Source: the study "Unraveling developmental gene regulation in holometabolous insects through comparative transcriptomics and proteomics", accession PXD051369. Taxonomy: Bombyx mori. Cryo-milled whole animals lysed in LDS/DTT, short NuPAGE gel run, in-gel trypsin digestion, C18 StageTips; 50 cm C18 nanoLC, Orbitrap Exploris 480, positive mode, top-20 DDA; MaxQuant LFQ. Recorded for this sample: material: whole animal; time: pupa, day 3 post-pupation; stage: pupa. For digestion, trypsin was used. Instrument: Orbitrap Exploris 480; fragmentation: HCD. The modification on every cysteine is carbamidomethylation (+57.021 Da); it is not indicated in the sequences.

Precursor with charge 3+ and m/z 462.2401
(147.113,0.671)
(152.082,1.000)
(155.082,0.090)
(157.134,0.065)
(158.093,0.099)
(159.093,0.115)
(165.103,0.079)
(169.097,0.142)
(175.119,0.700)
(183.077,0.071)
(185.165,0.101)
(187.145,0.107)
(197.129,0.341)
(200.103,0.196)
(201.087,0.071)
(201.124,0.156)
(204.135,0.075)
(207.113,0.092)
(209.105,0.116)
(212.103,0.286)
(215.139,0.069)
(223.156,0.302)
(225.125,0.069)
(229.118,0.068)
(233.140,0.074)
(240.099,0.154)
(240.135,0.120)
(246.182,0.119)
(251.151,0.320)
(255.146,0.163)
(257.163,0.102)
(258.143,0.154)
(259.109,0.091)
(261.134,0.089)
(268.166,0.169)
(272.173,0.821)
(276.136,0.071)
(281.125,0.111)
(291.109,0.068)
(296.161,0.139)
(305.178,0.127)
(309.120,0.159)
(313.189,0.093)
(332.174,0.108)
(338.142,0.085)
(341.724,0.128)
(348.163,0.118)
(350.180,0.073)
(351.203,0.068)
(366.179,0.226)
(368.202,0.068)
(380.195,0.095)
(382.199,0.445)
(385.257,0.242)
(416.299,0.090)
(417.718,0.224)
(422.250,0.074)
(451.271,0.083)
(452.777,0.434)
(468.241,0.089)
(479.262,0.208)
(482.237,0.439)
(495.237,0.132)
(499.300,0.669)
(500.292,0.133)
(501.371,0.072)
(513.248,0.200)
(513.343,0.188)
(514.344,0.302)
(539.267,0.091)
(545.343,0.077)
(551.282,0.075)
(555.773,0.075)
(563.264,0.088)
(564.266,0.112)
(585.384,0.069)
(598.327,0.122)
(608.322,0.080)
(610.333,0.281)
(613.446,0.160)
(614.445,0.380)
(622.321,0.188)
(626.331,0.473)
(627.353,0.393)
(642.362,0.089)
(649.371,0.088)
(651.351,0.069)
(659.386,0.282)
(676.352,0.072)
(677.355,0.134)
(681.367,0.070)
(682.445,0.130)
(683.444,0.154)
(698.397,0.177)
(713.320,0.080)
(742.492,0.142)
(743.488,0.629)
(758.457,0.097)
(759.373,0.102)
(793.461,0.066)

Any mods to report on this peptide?
Nope.

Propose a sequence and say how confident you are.
  HLDIFHAEFQK, probability 0.99

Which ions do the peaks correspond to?
mz,ion
147.113,y1
626.331,b5
382.199,b6^2
482.237,b8^2
251.151,b2
223.156,a2
366.179,b3
417.718,b7^2
479.262,b4
513.248,internal DIFH
622.321,y5
258.143,y2-NH3
240.135,b4^2
257.163,y2-H2O
380.195,y6^2
451.271,a4
608.322,b5-H2O
555.773,b9^2
551.282,y4
233.140,b2-H2O